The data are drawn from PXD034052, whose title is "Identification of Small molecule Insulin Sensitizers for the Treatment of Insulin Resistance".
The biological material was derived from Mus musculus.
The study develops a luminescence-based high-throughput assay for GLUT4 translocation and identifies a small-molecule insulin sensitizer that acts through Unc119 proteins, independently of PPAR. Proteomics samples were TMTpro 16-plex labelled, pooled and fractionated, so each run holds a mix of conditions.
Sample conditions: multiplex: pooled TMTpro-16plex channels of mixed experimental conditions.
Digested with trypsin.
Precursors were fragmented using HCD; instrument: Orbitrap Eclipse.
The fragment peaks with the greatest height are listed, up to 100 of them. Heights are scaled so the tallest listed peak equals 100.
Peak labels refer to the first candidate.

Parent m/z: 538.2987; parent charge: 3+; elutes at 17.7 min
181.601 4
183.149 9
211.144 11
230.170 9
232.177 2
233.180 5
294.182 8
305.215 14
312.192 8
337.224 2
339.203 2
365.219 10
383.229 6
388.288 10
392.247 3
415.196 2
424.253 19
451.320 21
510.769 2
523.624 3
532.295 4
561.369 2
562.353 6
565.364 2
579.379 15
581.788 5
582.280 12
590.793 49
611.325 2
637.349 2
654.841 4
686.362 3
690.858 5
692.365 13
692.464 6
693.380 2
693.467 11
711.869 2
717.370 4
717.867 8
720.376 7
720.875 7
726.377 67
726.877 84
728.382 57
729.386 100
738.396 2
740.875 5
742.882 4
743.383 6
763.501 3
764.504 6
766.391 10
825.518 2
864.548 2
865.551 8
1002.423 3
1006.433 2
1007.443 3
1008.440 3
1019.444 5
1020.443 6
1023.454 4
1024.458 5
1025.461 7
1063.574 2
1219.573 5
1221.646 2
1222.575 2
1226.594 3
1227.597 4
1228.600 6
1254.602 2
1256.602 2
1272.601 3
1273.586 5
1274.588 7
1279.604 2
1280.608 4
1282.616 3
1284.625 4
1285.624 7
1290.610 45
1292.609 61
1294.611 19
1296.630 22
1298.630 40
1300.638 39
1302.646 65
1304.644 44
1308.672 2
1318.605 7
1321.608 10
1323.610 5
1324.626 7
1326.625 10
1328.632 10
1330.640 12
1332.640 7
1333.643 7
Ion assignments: none
Candidates: unidentified